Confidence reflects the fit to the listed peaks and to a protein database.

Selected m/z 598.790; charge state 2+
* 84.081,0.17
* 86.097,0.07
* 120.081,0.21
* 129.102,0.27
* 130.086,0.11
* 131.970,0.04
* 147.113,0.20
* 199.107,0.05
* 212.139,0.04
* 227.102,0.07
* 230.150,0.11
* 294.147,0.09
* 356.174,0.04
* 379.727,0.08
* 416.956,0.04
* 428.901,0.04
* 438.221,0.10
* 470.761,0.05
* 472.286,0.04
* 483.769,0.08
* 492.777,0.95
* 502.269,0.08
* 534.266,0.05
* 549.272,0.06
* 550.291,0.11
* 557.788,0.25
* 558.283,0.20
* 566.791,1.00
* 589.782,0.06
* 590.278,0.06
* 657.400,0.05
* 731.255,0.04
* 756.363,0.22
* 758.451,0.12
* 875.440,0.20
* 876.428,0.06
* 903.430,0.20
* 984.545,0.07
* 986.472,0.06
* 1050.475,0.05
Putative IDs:
1. ELRENNFM[+15.9949]K	confident, 99%
PTMs: oxidation on M8
Formula: C50H81N15O17S
Share of listed intensity explained: 56%
From protein: Large ribosomal subunit protein uL14 (rplN, A0ABM5M3N6)
Residues: 105-113
Interpreted peaks: Imm-K-NH3 at 84.08, Imm-L/I at 86.10, Imm-F at 120.08, y1-H2O+ at 129.10, y1-NH3+ at 130.09, y1+ at 147.11, y2-CH4SO+ at 230.15, y2+ at 294.15, y8-CH4SO++ at 502.27, y8++ at 534.27, p-CH4SO++ at 566.79, p-H2O++ at 589.78, p-NH3++ at 590.28, b6+ at 756.36, a7+ at 875.44, b7+ at 903.43, b8-CH4SO+ at 986.47, b8+ at 1050.48

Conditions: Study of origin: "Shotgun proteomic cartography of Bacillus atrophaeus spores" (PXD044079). Material from Bacillus atrophaeus ATCC 9372 was analysed. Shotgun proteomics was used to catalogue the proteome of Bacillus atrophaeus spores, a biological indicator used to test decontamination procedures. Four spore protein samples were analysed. Proteolysis: trypsin. Analysis was carried out on Q Exactive HF.